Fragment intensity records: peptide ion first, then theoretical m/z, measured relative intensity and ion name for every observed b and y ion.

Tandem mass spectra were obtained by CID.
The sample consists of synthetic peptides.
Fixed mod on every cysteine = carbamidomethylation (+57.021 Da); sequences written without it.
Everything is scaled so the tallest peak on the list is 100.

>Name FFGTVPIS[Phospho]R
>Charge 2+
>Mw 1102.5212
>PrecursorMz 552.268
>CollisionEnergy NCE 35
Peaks
	[956.460, 7] y8
	[929.417, 8] b8
	[809.392, 100] y7
	[762.419, 6] b7
	[752.370, 10] y6
	[651.323, 43] y5
	[649.334, 17] b6
	[478.734, 14] y8 2+
	[455.201, 56] y3
	[453.213, 35] b4
	[405.199, 10] y7 2+
	[352.166, 11] b3
	[342.117, 6] y2
	[326.165, 4] y5 2+
	[295.144, 54] b2
	[175.119, 12] y1

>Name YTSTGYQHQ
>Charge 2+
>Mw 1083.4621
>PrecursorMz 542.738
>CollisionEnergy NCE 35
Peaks
	[938.400, 12] b8
	[921.406, 7] y8
	[820.358, 100] y7
	[801.341, 2] b7
	[733.326, 19] y6
	[673.283, 2] b6
	[632.279, 32] y5
	[575.257, 13] y4
	[510.219, 6] b5
	[469.704, 13] b8 2+
	[461.207, 8] y8 2+
	[453.198, 5] b4
	[412.194, 8] y3
	[410.683, 12] y7 2+
	[367.167, 1] y6 2+
	[352.150, 1] b3
	[284.135, 6] y2
	[265.118, 35] b2

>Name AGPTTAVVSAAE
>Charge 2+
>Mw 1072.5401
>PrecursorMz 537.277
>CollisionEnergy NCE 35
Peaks
	[926.494, 10] b11
	[855.457, 5] b10
	[784.420, 15] b9
	[747.388, 2] y8
	[697.388, 100] b8
	[646.341, 3] y7
	[598.320, 27] b7
	[575.304, 7] y6
	[499.251, 6] b6
	[476.235, 31] y5
	[428.214, 3] b5
	[377.167, 65] y4
	[327.166, 1] b4
	[290.135, 6] y3
	[219.098, 8] y2

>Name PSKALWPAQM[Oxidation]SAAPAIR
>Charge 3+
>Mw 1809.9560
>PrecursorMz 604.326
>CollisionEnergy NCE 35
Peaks
	[1031.530, 1] y10
	[979.536, 6] b9
	[960.493, 4] y9
	[857.459, 5] y16 2+
	[851.477, 13] b8
	[832.435, 18] y8
	[813.943, 7] y15 2+
	[780.440, 2] b7
	[762.387, 2] b15 2+
	[749.895, 3] y14 2+
	[726.869, 2] b14 2+
	[714.377, 6] y13 2+
	[685.399, 36] y7
	[683.388, 86] b6
	[678.342, 8] b13 2+
	[657.835, 67] y12 2+
	[642.824, 7] b12 2+
	[598.367, 15] y6
	[564.795, 100] y11 2+
	[563.789, 15] b10 2+
	[527.330, 24] y5
	[516.269, 2] y10 2+
	[497.308, 24] b5
	[490.272, 11] b9 2+
	[480.750, 13] y9 2+
	[456.293, 29] y4
	[426.242, 4] b8 2+
	[416.721, 6] y8 2+
	[390.724, 2] b7 2+
	[384.224, 3] b4
	[359.240, 1] y3
	[313.187, 6] b3
	[299.687, 1] y6 2+
	[228.650, 1] y4 2+

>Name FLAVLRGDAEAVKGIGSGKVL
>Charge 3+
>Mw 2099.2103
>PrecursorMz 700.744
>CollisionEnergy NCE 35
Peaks
	[1242.684, 23] b12
	[1157.689, 1] y12
	[1143.616, 12] b11
	[1072.579, 8] b10
	[1028.646, 1] y11
	[985.065, 10] b20 2+
	[977.078, 3] y20 2+
	[957.609, 2] y10
	[943.536, 3] b9
	[935.531, 100] b19 2+
	[920.536, 19] y19 2+
	[885.018, 5] y18 2+
	[872.499, 13] b8
	[871.483, 7] b18 2+
	[858.541, 9] y9
	[842.973, 3] b17 2+
	[835.483, 5] y17 2+
	[799.457, 6] b16 2+
	[770.946, 14] b15 2+
	[757.472, 3] b7
	[730.446, 20] y8
	[714.404, 10] b14 2+
	[685.893, 13] b13 2+
	[673.424, 12] y7
	[672.380, 13] y14 2+
	[621.846, 3] b12 2+
	[614.867, 13] y13 2+
	[579.348, 2] y12 2+
	[572.311, 8] b11 2+
	[560.340, 8] y6
	[544.349, 2] b5
	[536.793, 5] b10 2+
	[514.827, 5] y11 2+
	[503.319, 1] y5
	[479.308, 1] y10 2+
	[472.272, 2] b9 2+
	[431.265, 1] b4
	[429.774, 6] y9 2+
	[416.287, 2] y4
	[332.197, 3] b3
	[261.160, 5] b2
	[231.170, 3] y2

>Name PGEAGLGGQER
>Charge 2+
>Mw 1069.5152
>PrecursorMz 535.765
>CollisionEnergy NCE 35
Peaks
	[973.470, 23] y10
	[916.448, 18] y9
	[896.411, 7] b10
	[787.406, 48] y8
	[767.368, 4] b9
	[716.369, 95] y7
	[659.347, 33] y6
	[639.310, 6] b8
	[582.288, 7] b7
	[546.263, 100] y5
	[525.267, 32] b6
	[489.242, 31] y4
	[487.239, 14] y10 2+
	[458.728, 9] y9 2+
	[432.220, 6] y3
	[412.183, 9] b5
	[394.206, 9] y8 2+
	[358.688, 3] y7 2+
	[355.161, 33] b4
	[330.177, 2] y6 2+
	[304.162, 4] y2
	[284.124, 30] b3
	[273.635, 1] y5 2+
	[175.119, 5] y1
	[155.081, 6] b2

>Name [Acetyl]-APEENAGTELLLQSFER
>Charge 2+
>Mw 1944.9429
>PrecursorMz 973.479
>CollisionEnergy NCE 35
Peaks
	[1495.728, 4] b14
	[1477.765, 2] y13
	[1408.695, 4] b13
	[1363.722, 2] y12
	[1292.684, 7] y11
	[1280.637, 17] b12
	[1235.663, 2] y10
	[1167.553, 18] b11
	[1134.615, 3] y9
	[1054.469, 12] b10
	[1005.573, 7] y8
	[941.385, 7] b9
	[916.955, 100] y16 2+
	[892.489, 10] y7
	[812.342, 2] b8
	[779.405, 21] y6
	[711.294, 1] b7
	[666.321, 19] y5
	[654.273, 5] b6
	[538.262, 22] y4
	[451.230, 4] y3
	[304.162, 1] y2

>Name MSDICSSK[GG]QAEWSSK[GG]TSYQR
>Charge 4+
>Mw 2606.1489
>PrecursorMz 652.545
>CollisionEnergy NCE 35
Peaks
	[1151.482, 1] b9
	[1080.990, 4] y16 2+
	[1071.465, 1] b17 2+
	[1070.522, 2] y8
	[1000.975, 5] y15 2+
	[983.490, 2] y7
	[957.459, 2] y14 2+
	[896.458, 3] y6
	[856.356, 3] b14 2+
	[826.043, 100] y19 3+
	[812.840, 3] b13 2+
	[797.033, 23] y18 3+
	[792.874, 5] y12 2+
	[781.286, 2] b7
	[769.324, 2] b12 2+
	[758.690, 16] y17 3+
	[728.844, 7] y11 2+
	[720.996, 18] y16 3+
	[714.646, 1] b17 3+
	[694.253, 3] b6
	[693.326, 4] y10 2+
	[676.284, 3] b11 2+
	[667.652, 3] y15 3+
	[638.642, 8] y14 3+
	[628.805, 14] y9 2+
	[611.763, 2] b10 2+
	[609.631, 5] y13 3+
	[607.221, 2] b5
	[576.245, 2] b9 2+
	[553.273, 9] y4
	[535.765, 4] y8 2+
	[528.918, 2] y12 3+
	[512.215, 1] b8 2+
	[492.249, 2] y7 2+
	[466.241, 4] y3
	[448.733, 2] y6 2+
	[447.191, 2] b4
	[419.539, 4] y9 3+
	[334.107, 4] b3
	[303.178, 2] y2
	[219.080, 2] b2

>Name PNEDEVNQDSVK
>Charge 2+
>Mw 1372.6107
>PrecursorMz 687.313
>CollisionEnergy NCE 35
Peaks
	[1276.565, 35] y11
	[1227.512, 12] b11
	[1162.522, 97] y10
	[1128.444, 4] b10
	[1041.412, 64] b9
	[1033.480, 100] y9
	[926.385, 16] b8
	[918.453, 92] y8
	[798.326, 16] b7
	[789.410, 90] y7
	[690.342, 3] y6
	[638.786, 32] y11 2+
	[585.215, 36] b5
	[581.765, 2] y10 2+
	[576.299, 31] y5
	[517.243, 12] y9 2+
	[456.173, 81] b4
	[448.240, 38] y4
	[345.674, 3] y6 2+
	[341.146, 47] b3
	[333.213, 39] y3
	[246.181, 6] y2
	[212.103, 32] b2

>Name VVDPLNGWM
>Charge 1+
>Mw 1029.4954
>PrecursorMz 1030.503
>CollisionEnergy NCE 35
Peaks
	[931.434, 2] y8
	[881.452, 100] b8
	[832.366, 24] y7
	[717.339, 72] y6
	[695.372, 18] b7
	[638.351, 15] b6
	[620.286, 1] y5
	[524.308, 5] b5
	[507.202, 1] y4
	[411.224, 2] b4

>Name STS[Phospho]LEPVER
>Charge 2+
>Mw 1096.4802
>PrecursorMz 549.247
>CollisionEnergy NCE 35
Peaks
	[923.376, 1] b8
	[909.408, 8] y7
	[742.409, 4] y6
	[629.325, 18] y5
	[598.212, 16] b5
	[505.731, 4] y8 2+
	[500.283, 100] y4
	[469.169, 2] b4
	[455.208, 23] y7 2+
	[403.230, 2] y3
	[371.708, 2] y6 2+
	[356.085, 2] b3
	[304.162, 4] y2
	[189.087, 3] b2
	[175.119, 2] y1

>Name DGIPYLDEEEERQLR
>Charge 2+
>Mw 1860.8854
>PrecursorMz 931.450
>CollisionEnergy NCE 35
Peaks
	[1687.781, 1] b14
	[1088.533, 4] y8
	[959.490, 1] y7
	[873.936, 100] y14 2+
	[830.448, 1] y6
	[788.884, 12] y12 2+
	[701.405, 3] y5
	[659.340, 1] b6
	[572.363, 3] y4
	[544.770, 11] y8 2+
	[416.262, 2] y3

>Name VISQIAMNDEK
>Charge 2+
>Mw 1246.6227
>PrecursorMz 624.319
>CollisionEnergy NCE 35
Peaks
	[1101.525, 7] b10
	[1035.478, 100] y9
	[972.482, 6] b9
	[948.445, 7] y8
	[857.455, 5] b8
	[820.387, 22] y7
	[743.412, 11] b7
	[707.303, 63] y6
	[636.266, 23] y5
	[612.372, 16] b6
	[574.784, 2] y10 2+
	[541.334, 33] b5
	[518.242, 57] y9 2+
	[505.225, 17] y4
	[474.726, 2] y8 2+
	[428.250, 10] b4
	[410.697, 5] y7 2+
	[391.182, 7] y3
	[300.192, 4] b3
	[276.155, 5] y2
	[213.160, 12] b2